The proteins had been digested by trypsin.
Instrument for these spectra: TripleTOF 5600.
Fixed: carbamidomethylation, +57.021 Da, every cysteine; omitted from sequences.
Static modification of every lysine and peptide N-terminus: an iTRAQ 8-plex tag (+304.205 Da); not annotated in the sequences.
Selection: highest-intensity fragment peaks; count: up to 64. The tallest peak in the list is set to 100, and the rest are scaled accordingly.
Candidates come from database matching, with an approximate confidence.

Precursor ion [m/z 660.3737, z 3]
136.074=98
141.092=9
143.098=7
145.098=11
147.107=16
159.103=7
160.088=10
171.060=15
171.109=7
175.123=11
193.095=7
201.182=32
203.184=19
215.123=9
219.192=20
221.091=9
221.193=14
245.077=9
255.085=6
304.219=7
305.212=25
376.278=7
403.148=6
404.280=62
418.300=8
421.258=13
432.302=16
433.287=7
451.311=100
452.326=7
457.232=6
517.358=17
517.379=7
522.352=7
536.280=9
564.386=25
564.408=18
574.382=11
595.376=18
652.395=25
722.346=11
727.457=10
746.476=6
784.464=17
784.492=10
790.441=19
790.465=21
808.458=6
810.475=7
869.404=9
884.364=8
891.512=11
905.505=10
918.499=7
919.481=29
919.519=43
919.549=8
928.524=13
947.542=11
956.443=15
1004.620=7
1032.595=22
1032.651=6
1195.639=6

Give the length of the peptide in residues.
12 residues in total.

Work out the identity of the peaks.
136.074 (imm(Y)), 193.095 (internal-YG-CO), 221.091 (internal-YG), 245.077 (internal-DE), 305.212 (intact tag), 376.278 (a1), 404.280 (b1), 451.311 (y1), 517.358 (b2), 564.408 (y2), 574.382 (b3), 727.457 (y3), 784.492 (y4), 790.465 (b5), 919.519 (b6), 947.542 (y5), 1032.595 (b7), 1195.639 (b8)

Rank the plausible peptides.
VLGTDELYGYLK (99%)

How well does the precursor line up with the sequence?
Taking 660.3818 as the calculated m/z, the error equals -12.3 ppm.

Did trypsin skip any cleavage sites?
Count: 0.